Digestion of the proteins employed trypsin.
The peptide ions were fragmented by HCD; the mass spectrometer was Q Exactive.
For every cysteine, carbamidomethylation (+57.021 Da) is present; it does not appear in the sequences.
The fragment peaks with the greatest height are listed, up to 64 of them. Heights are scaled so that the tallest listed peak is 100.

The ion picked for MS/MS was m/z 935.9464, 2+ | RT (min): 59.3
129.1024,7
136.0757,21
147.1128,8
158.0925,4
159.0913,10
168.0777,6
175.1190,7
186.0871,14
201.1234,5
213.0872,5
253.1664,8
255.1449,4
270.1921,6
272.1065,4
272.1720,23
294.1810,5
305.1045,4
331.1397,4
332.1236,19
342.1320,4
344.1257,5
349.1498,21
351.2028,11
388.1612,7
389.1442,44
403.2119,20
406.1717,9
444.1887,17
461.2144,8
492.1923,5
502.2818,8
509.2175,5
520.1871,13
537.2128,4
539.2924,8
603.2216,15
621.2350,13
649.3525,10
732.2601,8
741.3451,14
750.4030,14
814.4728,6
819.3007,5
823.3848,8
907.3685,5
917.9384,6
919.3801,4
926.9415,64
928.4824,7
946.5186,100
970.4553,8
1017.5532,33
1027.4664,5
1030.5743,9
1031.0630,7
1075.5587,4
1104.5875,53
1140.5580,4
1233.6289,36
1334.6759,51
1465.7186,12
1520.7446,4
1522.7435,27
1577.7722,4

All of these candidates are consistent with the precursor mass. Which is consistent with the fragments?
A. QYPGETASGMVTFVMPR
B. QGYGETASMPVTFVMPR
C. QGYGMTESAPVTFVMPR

C
Per candidate, the matched b and y ions number 6 for A, 13 for B and 17 for C.

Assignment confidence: firm
Ions assigned: 946.5186 y8; 926.9415 p-H2O 2+; 1104.5875 y10; 1334.6759 y12; 389.1442 b4-NH3; 1233.6289 y11; 1017.5532 y9; 1522.7435 y14; 272.1720 y2; 136.0757 Imm-Y; 349.1498 b3; 403.2119 y3; 332.1236 b3-NH3; 750.4030 y6; 186.0871 b2; 520.1871 b5-NH3; 621.2350 b6-NH3; 1465.7186 y13; 649.3525 y5; 406.1717 b4; 502.2818 y4; 388.1612 b4-H2O; 175.1190 y1; 168.0777 b2-H2O; 201.1234 internal-VT; 509.2175 a5; 907.3685 b9-H2O; 537.2128 b5; 255.1449 y2-NH3; 331.1397 b3-H2O; 158.0925 a2